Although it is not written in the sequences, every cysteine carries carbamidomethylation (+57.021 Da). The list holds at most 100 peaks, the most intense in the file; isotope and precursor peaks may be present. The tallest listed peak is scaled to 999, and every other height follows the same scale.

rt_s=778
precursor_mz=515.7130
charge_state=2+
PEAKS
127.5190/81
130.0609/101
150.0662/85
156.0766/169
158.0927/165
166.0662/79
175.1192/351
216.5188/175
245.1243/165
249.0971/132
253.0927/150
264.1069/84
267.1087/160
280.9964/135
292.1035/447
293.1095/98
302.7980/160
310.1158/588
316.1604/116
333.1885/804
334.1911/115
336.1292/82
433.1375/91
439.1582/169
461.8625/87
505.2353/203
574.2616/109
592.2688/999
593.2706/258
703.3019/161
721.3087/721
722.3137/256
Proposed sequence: GDHESGDASR, probability 99%
PTMs: none
Chemical formula: C38H59N15O19
Theoretical neutral mass: 1029.4112 Da
Error: +0.3 ppm
Share of listed intensity explained: 75%
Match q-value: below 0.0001
Measured neutral mass: 1029.411 Da
Annotated peaks:
158.0927,y1-NH3
175.1192,y1
245.1243,y2-NH3
249.0971,int HE-H2O
253.0927,int DH
267.1087,int HE
310.1158,b3
316.1604,y3-NH3
333.1885,y3
334.1911,y3 M+1
439.1582,b4
505.2353,y5
574.2616,y6-H2O
592.2688,y6
593.2706,y6 M+1
703.3019,y7-H2O
721.3087,y7
722.3137,y7 M+1

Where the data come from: Species listed for the study: Candida albicans and Proteus mirabilis HI4320. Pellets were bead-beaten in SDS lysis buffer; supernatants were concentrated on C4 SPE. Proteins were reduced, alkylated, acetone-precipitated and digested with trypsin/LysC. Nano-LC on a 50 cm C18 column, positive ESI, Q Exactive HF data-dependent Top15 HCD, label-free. Sample conditions: strain: HI4320; medium: KBM cell culture medium; treatment: none (unconditioned medium); time: 5 h. Digestion was done with trypsin. Mass spectrometer used: Q Exactive HF.